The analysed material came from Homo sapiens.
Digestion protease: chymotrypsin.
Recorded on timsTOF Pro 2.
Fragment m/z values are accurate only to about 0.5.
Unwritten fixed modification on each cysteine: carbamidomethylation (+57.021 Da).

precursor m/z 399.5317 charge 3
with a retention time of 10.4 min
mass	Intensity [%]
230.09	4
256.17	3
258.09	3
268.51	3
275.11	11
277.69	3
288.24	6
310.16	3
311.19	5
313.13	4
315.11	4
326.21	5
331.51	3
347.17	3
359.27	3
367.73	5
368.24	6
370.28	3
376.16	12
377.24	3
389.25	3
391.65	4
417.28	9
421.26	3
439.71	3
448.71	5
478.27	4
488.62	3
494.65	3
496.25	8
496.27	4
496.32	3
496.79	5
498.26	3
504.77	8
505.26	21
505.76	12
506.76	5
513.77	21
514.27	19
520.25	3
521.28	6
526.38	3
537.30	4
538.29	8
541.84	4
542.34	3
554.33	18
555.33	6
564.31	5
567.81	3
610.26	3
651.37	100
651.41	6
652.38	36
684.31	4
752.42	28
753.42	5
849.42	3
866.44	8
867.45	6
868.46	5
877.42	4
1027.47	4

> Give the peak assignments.
288.24 y2; 326.21 y5 2+; 376.16 y9 3+; 417.28 y3; 504.77 y8-H2O 2+; 513.77 y8 2+; 537.30 y4-NH3; 554.33 y4; 555.33 y4 M+1; 651.37 y5; 752.42 y6; 753.42 y6 M+1; 866.44 y7

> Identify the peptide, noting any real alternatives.
AVCNTPHERL
Assignment confidence: confident
Alternatives: n/a

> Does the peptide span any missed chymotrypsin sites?
Zero missed sites.

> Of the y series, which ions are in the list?
y2, y3, y4, y5, y6, y7, y8 and y9.

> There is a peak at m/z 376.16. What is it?
Ion: y9 3+. m/z: 376.16. Corresponds to the last 9 residues (VCNTPHERL), charge 3+.

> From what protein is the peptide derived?
NADH dehydrogenase [ubiquinone] 1 alpha subcomplex subunit 5 (NDUFA5, Q16718), residues 15 to 24.